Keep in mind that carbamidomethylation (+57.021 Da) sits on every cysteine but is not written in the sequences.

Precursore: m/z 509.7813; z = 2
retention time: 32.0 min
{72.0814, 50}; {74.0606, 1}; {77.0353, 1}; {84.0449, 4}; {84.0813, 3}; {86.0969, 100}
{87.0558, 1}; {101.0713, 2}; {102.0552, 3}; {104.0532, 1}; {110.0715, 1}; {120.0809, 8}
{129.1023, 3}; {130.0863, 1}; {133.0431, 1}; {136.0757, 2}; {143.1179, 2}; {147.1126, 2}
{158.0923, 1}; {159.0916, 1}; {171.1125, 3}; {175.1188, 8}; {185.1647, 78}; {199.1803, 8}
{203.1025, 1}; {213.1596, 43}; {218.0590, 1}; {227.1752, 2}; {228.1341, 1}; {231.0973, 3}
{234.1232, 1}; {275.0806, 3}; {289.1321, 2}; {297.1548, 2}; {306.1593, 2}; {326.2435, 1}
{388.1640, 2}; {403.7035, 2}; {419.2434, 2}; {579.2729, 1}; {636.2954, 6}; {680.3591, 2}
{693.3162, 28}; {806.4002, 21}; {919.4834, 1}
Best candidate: VLLGGCLMR (99%)
Precursor mass error: +1.7 ppm | Matched intensity: 90% | Species: Aliivibrio salmonicida
Annotation:
86.10: Imm-L/I
185.16: a2
72.08: Imm-V
213.16: b2
693.32: y6
806.40: y7
199.18: LL-CO internal
175.12: y1
636.30: y5
171.11: LG internal
275.08: GGC internal
403.70: y7++
143.12: LG-CO internal
227.18: LL internal
306.16: y2
388.16: LGGC internal
289.13: y2-NH3
419.24: y3
579.27: y4
104.05: Imm-M
228.13: LGG internal
326.24: b3
158.09: y1-NH3
919.48: y8
218.06: GC internal
133.04: Imm-C(cam)

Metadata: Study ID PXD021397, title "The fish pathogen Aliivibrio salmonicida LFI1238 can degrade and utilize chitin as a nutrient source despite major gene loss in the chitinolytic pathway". This one is from Aliivibrio salmonicida LFI1238. Sample conditions: strain: LFI1238; medium: minimal medium with 1% beta-chitin as sole carbon source; time: mid-exponential phase. The protein sample was treated with trypsin for digestion. MS2 spectra: HCD, acquired on Q Exactive.